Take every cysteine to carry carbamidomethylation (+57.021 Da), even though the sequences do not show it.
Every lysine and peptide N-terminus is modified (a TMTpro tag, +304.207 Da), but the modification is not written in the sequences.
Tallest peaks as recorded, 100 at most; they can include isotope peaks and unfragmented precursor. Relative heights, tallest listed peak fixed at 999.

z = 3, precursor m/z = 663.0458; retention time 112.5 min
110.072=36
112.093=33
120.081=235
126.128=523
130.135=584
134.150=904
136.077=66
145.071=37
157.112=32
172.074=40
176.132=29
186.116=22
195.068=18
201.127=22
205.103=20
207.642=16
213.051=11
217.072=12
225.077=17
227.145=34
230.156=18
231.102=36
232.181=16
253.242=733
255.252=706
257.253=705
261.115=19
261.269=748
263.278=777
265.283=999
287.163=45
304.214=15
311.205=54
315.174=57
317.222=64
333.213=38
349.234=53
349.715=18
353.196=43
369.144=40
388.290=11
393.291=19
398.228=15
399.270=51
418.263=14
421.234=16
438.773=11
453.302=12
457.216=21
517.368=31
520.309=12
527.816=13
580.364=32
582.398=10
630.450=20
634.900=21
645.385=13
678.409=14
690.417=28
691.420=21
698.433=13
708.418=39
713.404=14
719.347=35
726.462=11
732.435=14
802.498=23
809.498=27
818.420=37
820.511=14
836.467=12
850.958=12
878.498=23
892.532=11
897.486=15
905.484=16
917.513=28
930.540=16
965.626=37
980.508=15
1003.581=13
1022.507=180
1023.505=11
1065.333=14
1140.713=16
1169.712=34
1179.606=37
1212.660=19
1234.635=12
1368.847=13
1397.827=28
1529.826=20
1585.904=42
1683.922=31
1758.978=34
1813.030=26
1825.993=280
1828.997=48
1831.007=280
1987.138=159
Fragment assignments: 719.347 y(6)+, 818.420 y(7)+, 1022.507 y(9)+, 965.626 b(3)+, 1169.712 b(5)+, 634.900 b(6)++, 1397.827 b(7)+, 1585.904 b(9)+, 1813.030 b(11)+, 690.417 b(7)-H2O++, 1987.138 parent+, 120.081 immonium F, 126.128 tag reporter, 130.135 tag reporter, 134.150 tag reporter, 1023.505 y(9)+ isotope
Best match: KIDGFVEMGNIR
ID confidence: 0.90
PTMs: only the fixed ones
Formula: C76[13C]14H149N19[15N]4O24S
Mass error: -3.1 ppm
Matched intensity: 29%
Bonds covered: 6 of 11
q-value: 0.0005
Measured neutral mass: 1986.116 Da
Residues whose order the peaks leave open: K1-D3, G4-F5, M8-G9, N10-I11

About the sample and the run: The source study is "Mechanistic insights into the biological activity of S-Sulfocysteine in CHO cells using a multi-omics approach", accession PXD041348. Organism: Cricetulus griseus. The sample: run type: fraction series; strain: CHO-K1 GS; material: cells; extract: tryptic peptides, high pH reversed-phase fraction; fraction: fraction 3. Protease used: trypsin. Note that the instrument was timsTOF Pro.